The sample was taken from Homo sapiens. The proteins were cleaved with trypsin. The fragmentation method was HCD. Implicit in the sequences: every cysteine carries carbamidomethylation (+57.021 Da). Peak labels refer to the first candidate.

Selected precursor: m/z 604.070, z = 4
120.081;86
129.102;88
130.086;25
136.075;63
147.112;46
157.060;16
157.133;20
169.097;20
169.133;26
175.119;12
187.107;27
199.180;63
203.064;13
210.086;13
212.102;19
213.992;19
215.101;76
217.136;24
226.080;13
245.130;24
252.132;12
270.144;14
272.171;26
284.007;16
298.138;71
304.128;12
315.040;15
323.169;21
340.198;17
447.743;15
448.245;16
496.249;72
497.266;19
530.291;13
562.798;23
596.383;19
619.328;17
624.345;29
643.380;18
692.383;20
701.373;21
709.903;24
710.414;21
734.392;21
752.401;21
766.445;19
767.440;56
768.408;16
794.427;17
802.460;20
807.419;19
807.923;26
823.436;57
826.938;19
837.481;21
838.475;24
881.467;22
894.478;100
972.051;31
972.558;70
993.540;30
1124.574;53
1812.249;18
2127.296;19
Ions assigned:
y1 175.119
y4 496.249
y5 624.345
y6 752.401
y7 823.436
y8 894.478
y8^2+ 447.743
y9 993.540
y9^2+ 497.266
y10 1124.574
y10^2+ 562.798
y11^2+ 619.328
y15^2+ 807.419
b2 215.101
y6-H2O 734.392
a2 187.107
internal PNK 340.198
Imm-F 120.081
Imm-Y 136.075
y8^2+ M+1 448.245
y15^2+ M+1 807.923
Leading candidate: VDVPNKFGFTALMVAAQKGYTR
How sure: high
Chemical formula: C110H173N29O30S; Protein match: Fibronectin type 3 and ankyrin repeat domains protein 1 (FANK1, Q8TC84); Protein positions: 137-158; Organism: Homo sapiens; Measured neutral mass: 2412.251 Da